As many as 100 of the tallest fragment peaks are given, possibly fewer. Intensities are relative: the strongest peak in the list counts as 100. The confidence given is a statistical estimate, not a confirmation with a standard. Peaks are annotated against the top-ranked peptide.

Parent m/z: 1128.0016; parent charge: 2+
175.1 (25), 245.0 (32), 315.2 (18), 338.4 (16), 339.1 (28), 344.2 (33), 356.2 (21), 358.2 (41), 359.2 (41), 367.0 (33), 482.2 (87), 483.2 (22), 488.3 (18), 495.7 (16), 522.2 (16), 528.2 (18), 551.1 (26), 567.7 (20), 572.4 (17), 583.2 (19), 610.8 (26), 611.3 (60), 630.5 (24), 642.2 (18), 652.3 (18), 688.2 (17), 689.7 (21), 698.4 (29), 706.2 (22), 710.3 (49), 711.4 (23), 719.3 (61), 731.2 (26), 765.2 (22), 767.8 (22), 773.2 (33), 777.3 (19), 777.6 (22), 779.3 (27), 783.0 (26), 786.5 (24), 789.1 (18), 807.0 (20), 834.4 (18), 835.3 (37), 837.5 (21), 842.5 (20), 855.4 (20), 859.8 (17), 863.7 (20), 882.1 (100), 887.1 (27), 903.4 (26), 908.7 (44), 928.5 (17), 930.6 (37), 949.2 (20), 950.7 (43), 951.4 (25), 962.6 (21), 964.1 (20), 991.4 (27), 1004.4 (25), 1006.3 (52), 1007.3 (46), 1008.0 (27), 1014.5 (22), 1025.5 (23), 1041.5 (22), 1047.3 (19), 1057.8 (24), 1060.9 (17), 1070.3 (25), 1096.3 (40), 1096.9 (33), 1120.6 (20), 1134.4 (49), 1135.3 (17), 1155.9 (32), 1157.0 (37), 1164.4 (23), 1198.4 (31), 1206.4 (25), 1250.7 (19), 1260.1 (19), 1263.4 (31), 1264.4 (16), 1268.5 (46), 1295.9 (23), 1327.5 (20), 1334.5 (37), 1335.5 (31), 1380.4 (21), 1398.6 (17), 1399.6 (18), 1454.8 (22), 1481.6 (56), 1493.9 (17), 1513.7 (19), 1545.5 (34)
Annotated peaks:
ion	m/z
y_1	175.1
a_4	339.1
b_5	482.2
b_5 isotope	483.2
y_4	522.2
a_6	583.2
b_6	611.3
b_7	710.3
b_7 isotope	711.4
y_13 2+	773.2
b_9	928.5
y_9	1070.3
y_10	1198.4
y_11	1327.5
y_12	1398.6
y_12 isotope	1399.6
y_13	1545.5
Leading candidate: (pyro)-QAALDEVFAEKGDDM(ox)NYPSR
Reliability: 99%
Explained intensity: 19%
Cleavages seen: 9 of 19
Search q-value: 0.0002
Protein: 6-phosphogluconolactonase (pgl, Q118T7)
Residues: 199-218
Neutral mass: 2253.989 Da
Order not shown by the fragments: Q1-D5, G12-N16, Y17-S19

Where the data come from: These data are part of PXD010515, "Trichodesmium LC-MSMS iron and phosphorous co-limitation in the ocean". The sample was prepared from Trichodesmium erythraeum IMS101. Recorded for this sample: strain: IMS101. Protease: trypsin. Instrument = Orbitrap Fusion. Fragment masses are of low resolution, good to about 0.5 m/z.